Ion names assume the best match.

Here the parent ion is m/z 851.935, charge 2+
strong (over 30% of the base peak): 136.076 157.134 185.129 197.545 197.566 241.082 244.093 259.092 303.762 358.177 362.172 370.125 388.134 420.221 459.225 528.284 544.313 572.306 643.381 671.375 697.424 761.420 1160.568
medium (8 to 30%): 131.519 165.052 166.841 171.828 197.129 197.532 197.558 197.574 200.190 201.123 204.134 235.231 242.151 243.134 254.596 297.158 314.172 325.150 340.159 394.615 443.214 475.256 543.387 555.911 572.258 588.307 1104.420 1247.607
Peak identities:
mz,ion
204.134,y2
761.420,y7
185.129,b2
314.172,b3
443.214,b4
572.258,b5
697.424,y7-CH4SO
157.134,a2
Peptide candidates: {"ALEEEIQEPLM[+15.9949]SLGK": "very likely, 90%"}
Modified residues: oxidation on M11 | Elemental formula: C73H123N17O27S | Monoisotopic mass: 1701.8495 Da | Explained intensity: 18% | Backbone bonds with an ion: 6 of 14 | Protein's organism: Equus caballus | Observed mass: 1701.855 Da | Order not shown by the fragments: A1-L2, I6-E8, P9-L13, G14-K15

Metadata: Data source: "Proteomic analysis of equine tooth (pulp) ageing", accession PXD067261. Sample source (organism): Equus caballus. For digestion, trypsin was used. Tandem mass spectra were obtained on Q Exactive HF.